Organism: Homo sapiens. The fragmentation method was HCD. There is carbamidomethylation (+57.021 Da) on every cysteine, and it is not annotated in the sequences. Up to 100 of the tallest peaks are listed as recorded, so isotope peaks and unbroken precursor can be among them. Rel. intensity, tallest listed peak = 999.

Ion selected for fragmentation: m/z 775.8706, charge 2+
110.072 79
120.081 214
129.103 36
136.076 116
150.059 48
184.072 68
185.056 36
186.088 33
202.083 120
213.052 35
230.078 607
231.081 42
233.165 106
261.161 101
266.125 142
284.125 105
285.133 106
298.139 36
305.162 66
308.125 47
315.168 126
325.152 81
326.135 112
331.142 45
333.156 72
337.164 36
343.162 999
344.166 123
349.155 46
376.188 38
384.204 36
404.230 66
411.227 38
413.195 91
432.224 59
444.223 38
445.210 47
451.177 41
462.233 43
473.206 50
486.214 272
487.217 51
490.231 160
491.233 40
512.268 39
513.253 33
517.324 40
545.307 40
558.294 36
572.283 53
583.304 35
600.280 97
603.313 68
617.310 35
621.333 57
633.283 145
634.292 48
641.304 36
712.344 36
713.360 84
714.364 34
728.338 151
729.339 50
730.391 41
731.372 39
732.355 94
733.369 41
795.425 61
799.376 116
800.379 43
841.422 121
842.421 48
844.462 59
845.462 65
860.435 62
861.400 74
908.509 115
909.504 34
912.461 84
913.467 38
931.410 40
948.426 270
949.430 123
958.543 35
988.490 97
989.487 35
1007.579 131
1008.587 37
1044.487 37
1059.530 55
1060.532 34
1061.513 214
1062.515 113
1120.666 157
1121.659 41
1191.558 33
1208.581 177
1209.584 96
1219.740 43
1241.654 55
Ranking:
  NDLFLSEVFHQAM, probability 0.99
PTMs: none; Error: +2.0 ppm; Share of listed intensity explained: 61%; Protein: Plasminogen activator inhibitor 2 (SERPINB2, P05120); Location: 347-359; Protein's organism: Homo sapiens; Precursor neutral mass: 1549.727 Da; Residues whose order the peaks leave open: N1-D2, Q11-A12
Annotation:
110.072,imm H
120.081,imm F
150.059,y1
202.083,a2
213.052,b2-17
230.078,b2
231.081,b2+i
233.165,internal LF-28
261.161,internal LF
266.125,internal HQ
285.133,internal FH
315.168,a3
325.152,b3-18
326.135,b3-17
331.142,y3-18
337.164,internal HQA
343.162,b3
344.166,b3+i
349.155,y3
376.188,internal DLF
384.204,internal VFH
413.195,internal FHQ
462.233,a4
473.206,b4-17
486.214,y4
487.217,y4+i
490.231,b4
491.233,b4+i
603.313,b5
633.283,y5
634.292,y5+i
732.355,y6
861.400,y7
948.426,y8
949.430,y8+i
1044.487,y9-17
1061.513,y9
1062.515,y9+i
1191.558,y10-17
1208.581,y10
1209.584,y10+i